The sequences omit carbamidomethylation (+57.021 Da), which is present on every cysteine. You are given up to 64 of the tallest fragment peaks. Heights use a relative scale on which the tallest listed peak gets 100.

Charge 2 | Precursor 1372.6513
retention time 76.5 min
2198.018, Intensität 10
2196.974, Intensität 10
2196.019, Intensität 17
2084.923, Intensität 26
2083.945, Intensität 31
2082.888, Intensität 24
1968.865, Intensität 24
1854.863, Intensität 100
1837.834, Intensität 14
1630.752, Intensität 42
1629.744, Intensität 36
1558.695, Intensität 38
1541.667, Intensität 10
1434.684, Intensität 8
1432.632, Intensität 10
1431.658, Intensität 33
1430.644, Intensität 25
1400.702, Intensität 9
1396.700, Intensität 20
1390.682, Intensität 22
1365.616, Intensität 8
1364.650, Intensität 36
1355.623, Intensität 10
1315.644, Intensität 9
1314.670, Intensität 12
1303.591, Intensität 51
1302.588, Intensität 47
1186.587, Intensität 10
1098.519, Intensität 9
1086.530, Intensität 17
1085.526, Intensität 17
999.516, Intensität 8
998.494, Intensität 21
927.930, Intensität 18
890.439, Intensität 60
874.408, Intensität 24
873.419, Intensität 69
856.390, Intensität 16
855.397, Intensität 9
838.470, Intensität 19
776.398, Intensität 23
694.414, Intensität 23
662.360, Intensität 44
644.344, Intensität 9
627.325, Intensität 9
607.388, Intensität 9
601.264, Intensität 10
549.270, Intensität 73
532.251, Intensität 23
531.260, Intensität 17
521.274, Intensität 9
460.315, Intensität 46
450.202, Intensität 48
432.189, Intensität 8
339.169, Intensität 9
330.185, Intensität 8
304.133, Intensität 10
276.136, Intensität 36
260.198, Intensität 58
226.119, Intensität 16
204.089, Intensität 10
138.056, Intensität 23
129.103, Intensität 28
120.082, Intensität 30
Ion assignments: 120.082 is Imm-F, 226.119 is internal PQ, 260.198 is y2, 276.136 is internal FQ, 304.133 is b3-H2O, 432.189 is b4-H2O, 450.202 is b4, 460.315 is y4, 521.274 is a5, 531.260 is b5-H2O, 532.251 is b5-NH3, 549.270 is b5, 607.388 is y5, 644.344 is b6-H2O, 662.360 is b6, 694.414 is y6, 776.398 is b7, 838.470 is y8, 873.419 is b8-NH3, 890.439 is b8, 927.930 is y17++, 998.494 is y9, 1085.526 is y10, 1086.530 is y10 isotope, 1098.519 is y20++, 1186.587 is b11, 1302.588 is y12, 1303.591 is y12 isotope, 1430.644 is y13, 1431.658 is y13 isotope, 1541.667 is y14-NH3, 1558.695 is y14, 1629.744 is y15, 1630.752 is y15 isotope, 1837.834 is y17-NH3, 1854.863 is y17, 2196.019 is y20
Proposed peptide: SSFQVLNNPQAQQGCSCGSSFSIKL
Probability: 99%
Mods: only the fixed ones
Chemical formula: C115H182N34O40S2
Monoisotopic mass: 2743.2694 Da
Precursor error: +6.8 ppm
Matched intensity: 73%
From protein: Iron-sulfur cluster assembly 2 homolog, mitochondrial (ISCA2, Q86U28)
Taxon: Homo sapiens
Precursor neutral mass: 2743.288 Da

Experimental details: Sample organism: Homo sapiens. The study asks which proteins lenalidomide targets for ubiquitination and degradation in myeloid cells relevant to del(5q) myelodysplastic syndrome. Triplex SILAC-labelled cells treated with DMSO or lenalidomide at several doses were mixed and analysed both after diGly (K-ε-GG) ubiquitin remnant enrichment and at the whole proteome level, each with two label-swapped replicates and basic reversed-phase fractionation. Experimental condition: extract: whole proteome; method: triplex SILAC (light/medium/heavy), basic reversed-phase fractionation, Q Exactive; silac mix: light DMSO, medium lenalidomide 1 uM, heavy lenalidomide 10 uM; fraction: 17. Tandem mass spectra were obtained by HCD.